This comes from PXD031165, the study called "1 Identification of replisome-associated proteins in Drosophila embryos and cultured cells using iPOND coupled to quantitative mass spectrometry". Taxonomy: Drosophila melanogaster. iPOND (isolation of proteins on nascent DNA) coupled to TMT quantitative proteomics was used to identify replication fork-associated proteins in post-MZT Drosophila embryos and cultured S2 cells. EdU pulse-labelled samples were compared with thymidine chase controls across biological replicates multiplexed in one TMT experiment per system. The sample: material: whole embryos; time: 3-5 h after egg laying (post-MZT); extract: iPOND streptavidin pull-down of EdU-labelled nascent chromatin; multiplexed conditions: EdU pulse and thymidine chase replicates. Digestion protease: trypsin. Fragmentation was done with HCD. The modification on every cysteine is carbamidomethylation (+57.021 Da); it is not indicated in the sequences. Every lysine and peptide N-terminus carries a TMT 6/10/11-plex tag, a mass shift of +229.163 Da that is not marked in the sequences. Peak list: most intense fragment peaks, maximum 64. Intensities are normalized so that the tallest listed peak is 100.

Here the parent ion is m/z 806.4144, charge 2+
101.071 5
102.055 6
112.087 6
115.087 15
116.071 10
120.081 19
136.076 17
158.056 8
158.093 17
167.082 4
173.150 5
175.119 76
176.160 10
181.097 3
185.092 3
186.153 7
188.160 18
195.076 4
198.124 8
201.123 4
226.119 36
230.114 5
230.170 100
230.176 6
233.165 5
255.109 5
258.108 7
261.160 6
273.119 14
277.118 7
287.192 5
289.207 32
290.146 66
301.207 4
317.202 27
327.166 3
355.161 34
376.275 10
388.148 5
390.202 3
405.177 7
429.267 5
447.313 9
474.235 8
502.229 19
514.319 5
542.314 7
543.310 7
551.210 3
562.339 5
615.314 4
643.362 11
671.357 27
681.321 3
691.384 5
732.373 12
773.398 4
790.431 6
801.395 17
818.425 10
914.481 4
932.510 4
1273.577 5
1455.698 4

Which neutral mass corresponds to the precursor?
1610.814 Da, obtained as 2 × (m/z − 1.00728).

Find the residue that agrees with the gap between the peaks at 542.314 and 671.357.
Peak-to-peak difference 129.043; matches glutamate (E), residue mass 129.043.

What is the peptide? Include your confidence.
SPQEFIIYDDR (confidence 0.99)

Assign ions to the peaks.
230.170,cleaved tag
175.119,y1
290.146,y2
226.119,int PQ
355.161,int PQE
289.207,a1
671.357,b4
317.202,b1
120.081,imm. F
502.229,int PQEF
136.076,imm. Y
158.093,y1-NH3
801.395,b5-NH3
273.119,y2-NH3
643.362,a4
818.425,b5
198.124,int PQ-CO
405.177,y3
277.118,int EF
542.314,b3
258.108,int QE
102.055,imm. E
261.160,int FI
790.431,a5
112.087,imm. R-NH3
514.319,a3
233.165,int FI-CO
230.114,int QE-CO
388.148,y3-NH3
101.071,imm. Q
914.481,b6-NH3
615.314,int PQEFI
551.210,y4-NH3
681.321,y5
390.202,int EFI

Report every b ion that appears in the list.
b1, b3, b4 and b5.

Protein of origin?
Protein piwi (piwi, Q9VKM1), residues 510 to 520.

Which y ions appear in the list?
y1, y2, y3 and y5.